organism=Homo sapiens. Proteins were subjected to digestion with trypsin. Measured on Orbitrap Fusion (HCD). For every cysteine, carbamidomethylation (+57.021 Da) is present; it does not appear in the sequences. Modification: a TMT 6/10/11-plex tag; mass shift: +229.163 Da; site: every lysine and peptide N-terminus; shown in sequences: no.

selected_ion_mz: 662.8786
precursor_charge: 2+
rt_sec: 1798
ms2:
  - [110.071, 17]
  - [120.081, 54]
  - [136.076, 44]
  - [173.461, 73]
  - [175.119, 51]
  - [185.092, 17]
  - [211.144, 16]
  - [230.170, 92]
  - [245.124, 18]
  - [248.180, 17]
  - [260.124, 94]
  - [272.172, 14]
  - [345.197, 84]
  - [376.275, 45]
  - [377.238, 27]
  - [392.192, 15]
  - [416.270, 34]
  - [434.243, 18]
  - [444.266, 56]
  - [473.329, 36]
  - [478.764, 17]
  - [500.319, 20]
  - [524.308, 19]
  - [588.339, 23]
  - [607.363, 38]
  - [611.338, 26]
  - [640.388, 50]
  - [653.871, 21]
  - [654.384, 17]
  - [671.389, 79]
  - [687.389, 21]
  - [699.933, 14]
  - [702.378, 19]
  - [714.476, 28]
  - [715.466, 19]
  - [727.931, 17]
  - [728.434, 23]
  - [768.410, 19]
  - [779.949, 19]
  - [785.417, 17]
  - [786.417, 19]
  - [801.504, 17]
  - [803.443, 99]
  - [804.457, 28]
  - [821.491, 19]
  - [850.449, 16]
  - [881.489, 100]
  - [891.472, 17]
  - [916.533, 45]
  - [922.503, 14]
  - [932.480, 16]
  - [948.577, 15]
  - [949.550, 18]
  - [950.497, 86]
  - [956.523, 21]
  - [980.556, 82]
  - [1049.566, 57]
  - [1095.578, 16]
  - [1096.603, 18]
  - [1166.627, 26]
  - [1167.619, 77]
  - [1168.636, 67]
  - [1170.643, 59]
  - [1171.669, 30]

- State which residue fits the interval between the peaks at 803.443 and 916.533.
  The two peaks differ by 113.090; this matches leucine or isoleucine (L/I), residue mass 113.084.

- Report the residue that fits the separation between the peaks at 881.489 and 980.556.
  The gap is 99.067, which matches valine (V), residue mass 99.068.

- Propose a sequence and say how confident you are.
    DVPVYLFSR - 99%

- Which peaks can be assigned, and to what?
  881.489	y7
803.443	b5
230.170	cleaved tag
345.197	b1
980.556	y8
444.266	b2
120.081	imm F
175.119	y1
640.388	b4
916.533	b6
136.076	imm Y
416.270	a2
653.871	precursor-18(2+)
245.124	y2-17
392.192	y3-17

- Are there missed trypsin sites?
  No.

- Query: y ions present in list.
  y1, y7 and y8.

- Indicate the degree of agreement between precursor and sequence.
  Compared with the calculated m/z (662.8768), the error amounts to +2.8 ppm.